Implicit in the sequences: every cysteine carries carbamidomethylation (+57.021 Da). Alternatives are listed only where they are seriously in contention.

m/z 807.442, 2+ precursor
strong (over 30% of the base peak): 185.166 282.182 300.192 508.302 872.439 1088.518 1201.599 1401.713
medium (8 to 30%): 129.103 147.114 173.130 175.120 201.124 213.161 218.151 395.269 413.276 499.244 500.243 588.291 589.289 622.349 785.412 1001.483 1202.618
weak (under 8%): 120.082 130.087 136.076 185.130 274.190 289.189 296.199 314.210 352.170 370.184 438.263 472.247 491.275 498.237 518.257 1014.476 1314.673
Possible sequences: {"IVSLLSESYNPHVR": 0.99}
Molecular formula: C72H116N20O22
Calculated monoisotopic mass: 1612.8573 Da
Cleavages seen: 11 of 13
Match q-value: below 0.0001
Neutral mass: 1612.869 Da
Peak annotations: 136.076 -> immonium Y, 173.130 -> internal SL-28, 175.120 -> y1, 185.166 -> a2, 201.124 -> internal SL, 213.161 -> b2, 274.190 -> y2, 282.182 -> b3-18, 296.199 -> internal SLL-18, 300.192 -> b3, 314.210 -> internal SLL, 395.269 -> b4-18, 413.276 -> b4, 491.275 -> y4-17, 508.302 -> y4, 622.349 -> y5, 785.412 -> y6, 872.439 -> y7, 1001.483 -> y8, 1088.518 -> y9, 1201.599 -> y10, 1314.673 -> y11, 1401.713 -> y12

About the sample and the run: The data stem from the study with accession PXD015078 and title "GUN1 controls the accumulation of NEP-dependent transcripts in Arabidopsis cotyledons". The sample was sourced from Arabidopsis thaliana. The sample: strain: Col-0; genotype: wild type; material: seedlings (cotyledons); treatment: lincomycin; time: 6 days after sowing; extract: soluble protein fraction. Proteins were subjected to digestion with trypsin. What were the spectra measured on? Q Exactive.